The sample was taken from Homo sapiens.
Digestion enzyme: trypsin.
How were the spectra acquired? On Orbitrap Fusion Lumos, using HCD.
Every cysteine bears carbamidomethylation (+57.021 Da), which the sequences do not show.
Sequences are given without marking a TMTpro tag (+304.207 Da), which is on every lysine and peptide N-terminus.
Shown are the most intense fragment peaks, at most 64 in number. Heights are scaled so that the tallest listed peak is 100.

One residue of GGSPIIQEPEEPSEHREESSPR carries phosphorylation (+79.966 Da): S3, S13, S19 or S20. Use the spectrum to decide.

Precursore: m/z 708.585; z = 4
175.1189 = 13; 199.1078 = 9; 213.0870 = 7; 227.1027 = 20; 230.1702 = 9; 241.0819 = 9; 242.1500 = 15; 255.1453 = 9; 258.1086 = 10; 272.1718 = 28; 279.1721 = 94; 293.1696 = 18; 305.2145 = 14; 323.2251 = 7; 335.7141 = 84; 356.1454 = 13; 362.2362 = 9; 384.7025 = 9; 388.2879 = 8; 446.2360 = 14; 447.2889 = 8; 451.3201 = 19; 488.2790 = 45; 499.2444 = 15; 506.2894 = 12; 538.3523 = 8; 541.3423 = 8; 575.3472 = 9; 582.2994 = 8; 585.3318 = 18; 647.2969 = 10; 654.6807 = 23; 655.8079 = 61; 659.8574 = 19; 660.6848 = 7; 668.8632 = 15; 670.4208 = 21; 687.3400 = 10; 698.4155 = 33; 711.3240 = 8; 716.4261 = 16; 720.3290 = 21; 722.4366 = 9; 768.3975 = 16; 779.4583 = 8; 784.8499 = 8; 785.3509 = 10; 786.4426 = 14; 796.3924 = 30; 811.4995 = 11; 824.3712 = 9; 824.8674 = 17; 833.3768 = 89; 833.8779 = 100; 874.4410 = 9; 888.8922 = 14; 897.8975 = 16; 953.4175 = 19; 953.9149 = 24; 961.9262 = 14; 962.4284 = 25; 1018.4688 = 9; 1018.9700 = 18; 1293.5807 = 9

Take y11²⁺ at 655.8079, b5 at 796.3924 and y14²⁺ at 833.3768: this evidence fits S3 and not S13. With the modification on S3 there is a fit to y11²⁺ at 655.8079, b5 at 796.3924 and y14²⁺ at 833.3768; with it on S19 there is not. Putting the modification on S3 matches y11²⁺ at 655.8079, b5 at 796.3924 and y14²⁺ at 833.3768; putting it on S20 does not. The site is S3, and the peptide is written GGS[Phospho]PIIQEPEEPSEHREESSPR.

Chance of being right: 99%
Identified fragments:
175.1189	y1
272.1718	y2
446.2360	y4
499.2444	y8²⁺
655.8079	y11²⁺
720.3290	y12²⁺
784.8499	y13²⁺
833.3768	y14²⁺
897.8975	y15²⁺
961.9262	y16²⁺
1018.4688	y17²⁺
362.2362	b1
796.3924	b5
255.1453	y2-NH3
1293.5807	y11-NH3
647.2969	y11-NH3²⁺
711.3240	y12-H2O²⁺
824.3712	y14-H2O²⁺
824.8674	y14-NH3²⁺
888.8922	y15-H2O²⁺
953.4175	y16-NH3²⁺
488.2790	b3-H3PO4
585.3318	b4-H3PO4
698.4155	b5-H3PO4
811.4995	b6-H3PO4
768.3975	a5
199.1078	internal EP-CO
227.1027	internal EP
242.1500	internal IQ
258.1086	internal QE
356.1454	internal EPE
305.2145	intact tag
785.3509	y13²⁺ iso1
833.8779	y14²⁺ iso1
953.9149	y16-NH3²⁺ iso1
962.4284	y16²⁺ iso1
1018.9700	y17²⁺ iso1